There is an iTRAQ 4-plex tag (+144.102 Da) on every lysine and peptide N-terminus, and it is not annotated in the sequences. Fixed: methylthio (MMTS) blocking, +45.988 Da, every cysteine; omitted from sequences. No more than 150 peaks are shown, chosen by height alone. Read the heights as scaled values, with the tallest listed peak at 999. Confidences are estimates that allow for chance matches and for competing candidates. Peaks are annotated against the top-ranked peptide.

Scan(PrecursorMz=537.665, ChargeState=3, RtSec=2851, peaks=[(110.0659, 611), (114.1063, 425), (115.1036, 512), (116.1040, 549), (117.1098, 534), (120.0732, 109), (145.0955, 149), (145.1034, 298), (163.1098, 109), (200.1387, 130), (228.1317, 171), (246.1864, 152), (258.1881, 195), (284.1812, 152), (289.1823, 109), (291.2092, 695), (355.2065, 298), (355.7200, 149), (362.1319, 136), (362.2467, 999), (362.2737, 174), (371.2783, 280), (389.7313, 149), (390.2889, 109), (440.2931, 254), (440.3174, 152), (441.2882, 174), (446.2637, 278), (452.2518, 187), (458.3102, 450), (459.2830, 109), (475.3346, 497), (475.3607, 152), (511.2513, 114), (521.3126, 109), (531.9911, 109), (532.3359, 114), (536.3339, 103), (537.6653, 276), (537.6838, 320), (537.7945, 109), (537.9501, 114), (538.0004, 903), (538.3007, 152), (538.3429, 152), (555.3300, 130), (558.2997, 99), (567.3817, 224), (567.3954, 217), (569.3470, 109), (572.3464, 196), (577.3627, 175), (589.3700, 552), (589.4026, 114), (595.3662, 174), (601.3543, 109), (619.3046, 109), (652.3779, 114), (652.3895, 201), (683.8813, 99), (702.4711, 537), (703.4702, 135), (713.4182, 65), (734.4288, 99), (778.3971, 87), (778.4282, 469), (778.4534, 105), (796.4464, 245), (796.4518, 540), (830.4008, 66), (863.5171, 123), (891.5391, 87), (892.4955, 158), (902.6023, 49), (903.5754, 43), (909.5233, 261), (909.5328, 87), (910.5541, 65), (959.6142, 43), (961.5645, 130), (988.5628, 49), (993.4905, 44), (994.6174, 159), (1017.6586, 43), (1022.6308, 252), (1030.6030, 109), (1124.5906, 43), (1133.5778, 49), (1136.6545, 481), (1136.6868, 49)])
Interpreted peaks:
- y1+ +K, 291.2092
- y2+ +A, 362.2467
- y3+ +L, 475.3346
- y4+ +N, 589.3700
- y5+ +L, 702.4711
- y8+ +GSL, 959.6142
- b1+ +L, 258.1881
- b2+ +I, 371.2783
- b3+ +S, 458.3102
- b4+ +H, 595.3662
- b5+ +G, 652.3895
- b6++ +G, 355.2065
- b7+ +S, 796.4464
- b8+ +L, 909.5233
- b9+ +L, 1022.6308
- b10+ +N, 1136.6545
- y4-NH3+, 572.3464
- b3-H2O+, 440.2931
- b4-H2O+, 577.3627
- b4-H2O++, 289.1823
- b7-H2O+, 778.4282
- b8-H2O++, 446.2637
- b12-NH3++, 652.3779
- a9+, 994.6174
- parent-NH3+++, 531.9911
- parent+++, 537.6653
- reporter ion, 114.1063
- reporter ion, 115.1036
- reporter ion, 116.1040
- reporter ion, 117.1098
- y5+ M+1, 703.4702
Candidate peptides:
1. LISHGGSLLNLAK	high, 99%
Chemical formula: C67[13C]6H127N19[15N]2O19; Bond coverage: 12 of 12; Precursor neutral mass: 1609.973 Da

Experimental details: Sample from Arabidopsis thaliana. The proteins had been digested by trypsin. Acquired on TripleTOF 5600.